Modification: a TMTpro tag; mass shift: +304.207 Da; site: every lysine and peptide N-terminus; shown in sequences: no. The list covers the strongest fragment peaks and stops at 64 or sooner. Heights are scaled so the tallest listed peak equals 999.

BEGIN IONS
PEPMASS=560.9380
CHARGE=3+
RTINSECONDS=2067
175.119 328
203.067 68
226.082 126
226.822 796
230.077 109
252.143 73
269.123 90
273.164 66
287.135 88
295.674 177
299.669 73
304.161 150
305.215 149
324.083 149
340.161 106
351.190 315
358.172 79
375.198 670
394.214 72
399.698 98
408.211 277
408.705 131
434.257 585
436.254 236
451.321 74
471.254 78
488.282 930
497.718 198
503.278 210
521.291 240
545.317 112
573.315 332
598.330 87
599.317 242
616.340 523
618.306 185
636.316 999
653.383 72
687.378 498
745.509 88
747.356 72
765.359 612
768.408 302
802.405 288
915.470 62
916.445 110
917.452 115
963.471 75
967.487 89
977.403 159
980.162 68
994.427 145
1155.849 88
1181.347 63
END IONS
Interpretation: ESDENDAQIAER
Estimated probability: 99%
PTMs: only the fixed ones; Elemental formula: C61[13C]7H110N18[15N]2O29; Calculated monoisotopic mass: 1679.7923 Da; Precursor mass error: -0.1 ppm; Matched intensity: 64%; Cleavages seen: 11 of 11; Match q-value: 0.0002; Observed mass: 1679.792 Da
Peaks accounted for: y1 = 175.12 | y2 = 304.16 | y3 = 375.20 | y4 = 488.28 | y5 = 616.34 | y6 = 687.38 | y7 = 802.41 | y8 = 916.45 | b1 = 434.26 | b2 = 521.29 | b3 = 636.32 | b4 = 765.36 | b6 = 994.43 | y2-NH3 = 287.14 | y3-NH3 = 358.17 | y4-NH3 = 471.25 | y5-H2O = 598.33 | y5-NH3 = 599.32 | y5-H2O^2+ = 299.67 | b2-H2O = 503.28 | b3-H2O = 618.31 | b6-NH3 = 977.40 | int. SD = 203.07 | int. ND = 230.08 | cleaved tag = 305.22 | y8 M+1 = 917.45

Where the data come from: The proteins underwent trypsin digestion. Mass spectrometer: Orbitrap Fusion Lumos.